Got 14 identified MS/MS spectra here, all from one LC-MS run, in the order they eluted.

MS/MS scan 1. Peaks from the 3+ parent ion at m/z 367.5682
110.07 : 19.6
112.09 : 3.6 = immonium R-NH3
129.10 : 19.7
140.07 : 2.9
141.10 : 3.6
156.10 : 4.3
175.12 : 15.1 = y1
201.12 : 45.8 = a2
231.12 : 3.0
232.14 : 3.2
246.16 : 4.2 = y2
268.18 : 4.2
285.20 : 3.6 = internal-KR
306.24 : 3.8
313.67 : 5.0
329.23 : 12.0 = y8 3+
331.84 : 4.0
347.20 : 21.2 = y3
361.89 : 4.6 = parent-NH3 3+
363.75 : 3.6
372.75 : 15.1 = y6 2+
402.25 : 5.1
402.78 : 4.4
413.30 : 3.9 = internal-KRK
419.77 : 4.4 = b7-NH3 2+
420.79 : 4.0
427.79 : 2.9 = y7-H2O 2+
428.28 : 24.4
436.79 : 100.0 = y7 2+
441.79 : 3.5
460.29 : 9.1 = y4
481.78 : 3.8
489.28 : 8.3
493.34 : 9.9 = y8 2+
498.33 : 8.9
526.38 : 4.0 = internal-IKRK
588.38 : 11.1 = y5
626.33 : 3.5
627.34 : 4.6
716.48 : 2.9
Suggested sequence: DIKRKLTAR
Probability: 99%

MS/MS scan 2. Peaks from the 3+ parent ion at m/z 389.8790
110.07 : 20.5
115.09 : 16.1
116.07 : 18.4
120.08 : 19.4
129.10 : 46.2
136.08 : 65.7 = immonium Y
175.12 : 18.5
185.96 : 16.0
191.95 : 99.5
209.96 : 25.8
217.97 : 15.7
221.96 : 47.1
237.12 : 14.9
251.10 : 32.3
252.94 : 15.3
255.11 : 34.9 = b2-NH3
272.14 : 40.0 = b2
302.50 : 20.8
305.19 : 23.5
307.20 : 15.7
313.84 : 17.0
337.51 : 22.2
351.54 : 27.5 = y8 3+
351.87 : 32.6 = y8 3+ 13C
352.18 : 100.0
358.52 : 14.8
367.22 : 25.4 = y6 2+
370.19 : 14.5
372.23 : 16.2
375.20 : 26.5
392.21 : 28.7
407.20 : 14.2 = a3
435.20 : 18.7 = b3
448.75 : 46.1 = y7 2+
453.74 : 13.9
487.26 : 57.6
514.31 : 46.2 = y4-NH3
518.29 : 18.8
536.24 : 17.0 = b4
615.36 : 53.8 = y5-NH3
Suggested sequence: DRYTTSRRL
Probability: 90%

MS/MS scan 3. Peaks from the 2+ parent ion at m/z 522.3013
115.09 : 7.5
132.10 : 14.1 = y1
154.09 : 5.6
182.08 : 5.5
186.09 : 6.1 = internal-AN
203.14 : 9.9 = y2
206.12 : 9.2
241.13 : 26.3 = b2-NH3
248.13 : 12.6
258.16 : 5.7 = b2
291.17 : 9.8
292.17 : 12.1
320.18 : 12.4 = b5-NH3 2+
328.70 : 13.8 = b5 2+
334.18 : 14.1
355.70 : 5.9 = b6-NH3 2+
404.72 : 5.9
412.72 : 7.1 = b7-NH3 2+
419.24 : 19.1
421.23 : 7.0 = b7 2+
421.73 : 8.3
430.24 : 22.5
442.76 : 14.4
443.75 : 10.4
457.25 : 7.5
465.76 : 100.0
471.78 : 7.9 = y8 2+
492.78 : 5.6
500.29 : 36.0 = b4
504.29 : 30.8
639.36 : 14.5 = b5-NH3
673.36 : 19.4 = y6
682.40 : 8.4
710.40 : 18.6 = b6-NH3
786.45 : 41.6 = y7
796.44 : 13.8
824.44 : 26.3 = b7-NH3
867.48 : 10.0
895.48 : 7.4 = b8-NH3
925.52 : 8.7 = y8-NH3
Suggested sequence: TRLERANAL
Probability: 99%

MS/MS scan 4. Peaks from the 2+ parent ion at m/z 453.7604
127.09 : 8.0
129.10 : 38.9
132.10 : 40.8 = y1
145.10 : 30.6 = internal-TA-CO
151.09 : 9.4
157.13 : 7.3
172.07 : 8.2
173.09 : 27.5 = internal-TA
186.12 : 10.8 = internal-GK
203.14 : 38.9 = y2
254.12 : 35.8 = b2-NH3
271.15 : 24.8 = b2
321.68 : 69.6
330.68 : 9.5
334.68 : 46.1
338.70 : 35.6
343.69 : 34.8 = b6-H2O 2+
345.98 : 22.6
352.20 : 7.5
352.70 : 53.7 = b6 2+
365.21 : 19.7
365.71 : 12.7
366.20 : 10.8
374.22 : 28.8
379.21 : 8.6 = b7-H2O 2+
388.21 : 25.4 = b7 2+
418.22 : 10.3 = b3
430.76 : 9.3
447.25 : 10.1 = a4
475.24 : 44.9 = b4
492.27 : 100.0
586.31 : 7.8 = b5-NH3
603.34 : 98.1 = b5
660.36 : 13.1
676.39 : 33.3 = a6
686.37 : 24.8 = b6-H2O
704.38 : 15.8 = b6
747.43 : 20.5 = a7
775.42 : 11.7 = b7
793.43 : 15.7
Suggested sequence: NRFGKTAL
Probability: 99%

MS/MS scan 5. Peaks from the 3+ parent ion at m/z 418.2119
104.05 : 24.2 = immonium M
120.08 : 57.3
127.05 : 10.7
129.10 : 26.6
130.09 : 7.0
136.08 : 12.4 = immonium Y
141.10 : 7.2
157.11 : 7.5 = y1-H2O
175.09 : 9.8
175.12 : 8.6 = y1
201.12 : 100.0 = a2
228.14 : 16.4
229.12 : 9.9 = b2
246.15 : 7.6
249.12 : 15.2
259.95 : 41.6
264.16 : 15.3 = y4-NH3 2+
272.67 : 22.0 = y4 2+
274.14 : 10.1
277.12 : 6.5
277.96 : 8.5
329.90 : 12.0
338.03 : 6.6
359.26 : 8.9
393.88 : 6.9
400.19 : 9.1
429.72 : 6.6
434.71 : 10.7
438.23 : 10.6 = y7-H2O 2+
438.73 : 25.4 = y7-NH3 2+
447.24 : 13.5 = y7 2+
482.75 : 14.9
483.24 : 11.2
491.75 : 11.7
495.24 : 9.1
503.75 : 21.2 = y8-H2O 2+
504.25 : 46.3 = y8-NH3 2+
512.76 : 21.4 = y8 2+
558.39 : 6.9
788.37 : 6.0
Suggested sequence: DLMAYDRRGR
Probability: 90%

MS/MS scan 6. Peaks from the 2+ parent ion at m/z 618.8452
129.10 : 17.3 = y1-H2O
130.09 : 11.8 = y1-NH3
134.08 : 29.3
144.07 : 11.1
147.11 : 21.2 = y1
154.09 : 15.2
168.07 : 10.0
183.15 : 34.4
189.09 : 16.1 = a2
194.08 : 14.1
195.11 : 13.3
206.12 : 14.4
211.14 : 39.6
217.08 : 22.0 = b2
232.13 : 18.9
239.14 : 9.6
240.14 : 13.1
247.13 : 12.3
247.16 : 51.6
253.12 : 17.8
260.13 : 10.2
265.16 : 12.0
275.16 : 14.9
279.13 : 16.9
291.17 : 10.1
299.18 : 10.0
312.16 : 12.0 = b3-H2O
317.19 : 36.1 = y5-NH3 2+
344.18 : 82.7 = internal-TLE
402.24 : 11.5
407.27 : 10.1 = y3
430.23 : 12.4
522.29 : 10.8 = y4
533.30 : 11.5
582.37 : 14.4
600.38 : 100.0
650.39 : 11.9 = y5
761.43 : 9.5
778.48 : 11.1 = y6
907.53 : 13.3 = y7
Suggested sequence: DTLEKKDFLK
Probability: 99%

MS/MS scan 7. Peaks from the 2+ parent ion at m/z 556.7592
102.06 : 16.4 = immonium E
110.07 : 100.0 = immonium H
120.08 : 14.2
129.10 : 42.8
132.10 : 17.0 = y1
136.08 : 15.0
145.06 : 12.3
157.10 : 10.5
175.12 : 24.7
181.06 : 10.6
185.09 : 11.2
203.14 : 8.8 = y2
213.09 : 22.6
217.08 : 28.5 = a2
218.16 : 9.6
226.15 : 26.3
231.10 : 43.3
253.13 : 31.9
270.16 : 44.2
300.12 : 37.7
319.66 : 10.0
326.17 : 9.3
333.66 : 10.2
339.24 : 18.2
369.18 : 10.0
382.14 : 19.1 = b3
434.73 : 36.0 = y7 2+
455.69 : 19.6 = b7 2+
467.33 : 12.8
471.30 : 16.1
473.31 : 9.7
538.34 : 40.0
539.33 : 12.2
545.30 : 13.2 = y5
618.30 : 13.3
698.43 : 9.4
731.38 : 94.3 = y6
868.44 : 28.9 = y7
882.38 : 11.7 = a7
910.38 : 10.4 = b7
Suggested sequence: DEHWRGEAL
Probability: 99%

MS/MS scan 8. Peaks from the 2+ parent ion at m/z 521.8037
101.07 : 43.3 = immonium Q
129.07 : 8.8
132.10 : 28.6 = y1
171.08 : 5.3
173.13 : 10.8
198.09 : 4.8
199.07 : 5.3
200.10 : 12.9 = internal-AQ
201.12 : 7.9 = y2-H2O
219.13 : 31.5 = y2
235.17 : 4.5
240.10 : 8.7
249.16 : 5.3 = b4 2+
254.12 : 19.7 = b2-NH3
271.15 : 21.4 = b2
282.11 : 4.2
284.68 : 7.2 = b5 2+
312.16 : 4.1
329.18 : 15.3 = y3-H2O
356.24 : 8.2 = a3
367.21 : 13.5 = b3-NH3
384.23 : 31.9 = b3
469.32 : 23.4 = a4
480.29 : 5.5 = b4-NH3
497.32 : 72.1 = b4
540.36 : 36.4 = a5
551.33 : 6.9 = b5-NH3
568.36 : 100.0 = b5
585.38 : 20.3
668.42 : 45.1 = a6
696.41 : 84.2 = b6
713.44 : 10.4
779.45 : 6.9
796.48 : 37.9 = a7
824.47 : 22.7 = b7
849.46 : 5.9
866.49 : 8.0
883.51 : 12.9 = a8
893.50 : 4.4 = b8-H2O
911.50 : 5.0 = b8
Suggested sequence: NRLLAQQSL
Probability: 99%

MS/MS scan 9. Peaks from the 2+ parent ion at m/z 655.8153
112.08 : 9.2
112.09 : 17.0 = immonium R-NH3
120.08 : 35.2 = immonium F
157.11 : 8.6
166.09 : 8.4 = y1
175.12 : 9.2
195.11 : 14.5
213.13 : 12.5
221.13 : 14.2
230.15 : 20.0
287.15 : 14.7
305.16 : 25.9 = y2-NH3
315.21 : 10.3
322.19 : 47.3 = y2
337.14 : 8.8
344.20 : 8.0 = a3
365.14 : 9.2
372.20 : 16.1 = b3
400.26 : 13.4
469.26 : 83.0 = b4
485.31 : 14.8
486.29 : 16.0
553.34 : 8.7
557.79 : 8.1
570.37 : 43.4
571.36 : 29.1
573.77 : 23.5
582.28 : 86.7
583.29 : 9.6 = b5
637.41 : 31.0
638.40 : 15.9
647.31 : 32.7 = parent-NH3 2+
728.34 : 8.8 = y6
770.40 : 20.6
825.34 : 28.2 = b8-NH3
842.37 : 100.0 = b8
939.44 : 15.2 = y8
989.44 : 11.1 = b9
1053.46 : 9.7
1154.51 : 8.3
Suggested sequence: RTNPNSGDFRF
Probability: 99%

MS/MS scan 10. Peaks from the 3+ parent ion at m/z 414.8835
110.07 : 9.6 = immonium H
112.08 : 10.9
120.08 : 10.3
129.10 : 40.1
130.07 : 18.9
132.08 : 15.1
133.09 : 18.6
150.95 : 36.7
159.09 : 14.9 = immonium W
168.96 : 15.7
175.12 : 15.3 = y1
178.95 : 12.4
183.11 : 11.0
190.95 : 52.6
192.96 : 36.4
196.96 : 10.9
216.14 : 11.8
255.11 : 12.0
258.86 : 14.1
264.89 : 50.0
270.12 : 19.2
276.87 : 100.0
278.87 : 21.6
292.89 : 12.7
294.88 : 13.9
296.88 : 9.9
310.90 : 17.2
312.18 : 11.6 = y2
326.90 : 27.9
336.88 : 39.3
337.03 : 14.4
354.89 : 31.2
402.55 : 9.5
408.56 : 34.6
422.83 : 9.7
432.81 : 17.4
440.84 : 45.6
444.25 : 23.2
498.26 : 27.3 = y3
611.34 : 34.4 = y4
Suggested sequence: EWTSKLWHR
Probability: 90%

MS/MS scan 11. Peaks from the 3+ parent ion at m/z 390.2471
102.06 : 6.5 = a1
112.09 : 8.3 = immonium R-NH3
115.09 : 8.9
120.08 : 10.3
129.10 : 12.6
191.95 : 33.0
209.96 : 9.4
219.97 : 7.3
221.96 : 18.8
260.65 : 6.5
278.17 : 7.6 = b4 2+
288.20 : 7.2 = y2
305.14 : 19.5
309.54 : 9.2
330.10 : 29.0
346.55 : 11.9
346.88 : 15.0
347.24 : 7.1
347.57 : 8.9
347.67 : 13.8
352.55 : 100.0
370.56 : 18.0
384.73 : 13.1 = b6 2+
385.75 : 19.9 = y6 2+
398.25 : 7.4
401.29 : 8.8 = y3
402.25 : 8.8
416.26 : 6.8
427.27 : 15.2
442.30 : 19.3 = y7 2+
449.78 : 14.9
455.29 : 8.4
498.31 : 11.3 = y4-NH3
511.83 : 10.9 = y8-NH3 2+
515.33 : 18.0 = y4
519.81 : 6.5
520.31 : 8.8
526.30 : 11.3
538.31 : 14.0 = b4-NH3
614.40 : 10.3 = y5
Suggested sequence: ERLRVNLRL
Probability: 99%

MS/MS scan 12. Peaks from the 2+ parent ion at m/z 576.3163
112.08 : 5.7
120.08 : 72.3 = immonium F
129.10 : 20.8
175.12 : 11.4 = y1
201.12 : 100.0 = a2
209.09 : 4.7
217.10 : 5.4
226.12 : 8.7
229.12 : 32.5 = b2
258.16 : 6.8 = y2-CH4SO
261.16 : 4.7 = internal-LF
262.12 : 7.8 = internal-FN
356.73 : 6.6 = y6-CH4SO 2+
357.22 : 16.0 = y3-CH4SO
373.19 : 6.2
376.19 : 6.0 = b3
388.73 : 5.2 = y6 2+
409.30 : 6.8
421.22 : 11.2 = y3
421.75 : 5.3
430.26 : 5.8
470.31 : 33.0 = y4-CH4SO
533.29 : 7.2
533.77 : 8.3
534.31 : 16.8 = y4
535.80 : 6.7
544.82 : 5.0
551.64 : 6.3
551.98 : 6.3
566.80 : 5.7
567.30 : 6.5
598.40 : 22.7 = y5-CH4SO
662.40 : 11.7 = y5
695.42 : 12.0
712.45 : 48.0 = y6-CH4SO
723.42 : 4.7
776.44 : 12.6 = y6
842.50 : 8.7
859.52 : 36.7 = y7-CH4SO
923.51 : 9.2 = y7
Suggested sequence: DLFNKLVM[Oxidation]R
Probability: 99%

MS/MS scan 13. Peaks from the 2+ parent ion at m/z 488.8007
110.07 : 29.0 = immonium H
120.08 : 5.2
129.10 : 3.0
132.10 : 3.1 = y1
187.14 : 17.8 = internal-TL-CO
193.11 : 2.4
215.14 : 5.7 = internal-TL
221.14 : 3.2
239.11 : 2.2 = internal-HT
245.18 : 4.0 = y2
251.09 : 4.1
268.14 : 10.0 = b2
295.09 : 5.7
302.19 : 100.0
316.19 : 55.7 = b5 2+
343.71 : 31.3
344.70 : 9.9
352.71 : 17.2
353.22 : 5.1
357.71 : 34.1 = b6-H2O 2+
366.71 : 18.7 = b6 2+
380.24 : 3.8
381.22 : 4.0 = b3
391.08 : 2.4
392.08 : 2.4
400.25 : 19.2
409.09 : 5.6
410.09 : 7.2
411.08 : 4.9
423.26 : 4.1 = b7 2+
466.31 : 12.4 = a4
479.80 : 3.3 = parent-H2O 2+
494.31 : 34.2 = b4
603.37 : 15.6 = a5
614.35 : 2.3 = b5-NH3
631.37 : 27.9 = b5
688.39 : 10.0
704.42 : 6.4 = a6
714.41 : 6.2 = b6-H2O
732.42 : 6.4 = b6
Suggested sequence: [Gln->pyro-Glu]-QRILHTLL
Probability: 99%

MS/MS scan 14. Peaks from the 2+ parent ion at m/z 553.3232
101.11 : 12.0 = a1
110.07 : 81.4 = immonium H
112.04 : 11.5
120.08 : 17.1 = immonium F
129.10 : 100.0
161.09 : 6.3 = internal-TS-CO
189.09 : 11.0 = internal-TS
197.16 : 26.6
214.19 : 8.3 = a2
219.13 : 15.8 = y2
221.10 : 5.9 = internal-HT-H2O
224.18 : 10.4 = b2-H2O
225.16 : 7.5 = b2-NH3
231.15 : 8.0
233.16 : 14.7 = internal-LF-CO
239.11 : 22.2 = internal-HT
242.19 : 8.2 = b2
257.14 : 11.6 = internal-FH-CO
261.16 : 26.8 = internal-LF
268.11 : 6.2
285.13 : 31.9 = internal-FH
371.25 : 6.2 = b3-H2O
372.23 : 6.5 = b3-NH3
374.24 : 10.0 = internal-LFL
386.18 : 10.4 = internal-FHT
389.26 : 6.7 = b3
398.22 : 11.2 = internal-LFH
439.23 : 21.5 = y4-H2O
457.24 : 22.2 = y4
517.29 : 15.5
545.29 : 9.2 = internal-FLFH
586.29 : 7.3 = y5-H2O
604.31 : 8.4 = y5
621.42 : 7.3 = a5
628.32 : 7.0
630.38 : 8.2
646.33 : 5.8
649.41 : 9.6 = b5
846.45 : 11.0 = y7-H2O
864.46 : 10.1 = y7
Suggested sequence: KLFLFHTSL
Probability: 99%

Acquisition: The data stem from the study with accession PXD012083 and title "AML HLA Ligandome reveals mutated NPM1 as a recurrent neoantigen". Source organism: Homo sapiens. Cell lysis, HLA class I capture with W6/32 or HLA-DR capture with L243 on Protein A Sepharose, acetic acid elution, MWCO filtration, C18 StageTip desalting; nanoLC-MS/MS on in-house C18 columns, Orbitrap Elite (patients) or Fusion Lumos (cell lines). Recorded for this sample: material: peripheral blood mononuclear cells; clinical group: acute myeloid leukemia; extract: HLA-bound peptides (immunoprecipitation). The samples were not digested with a protease. Frag. method: HCD.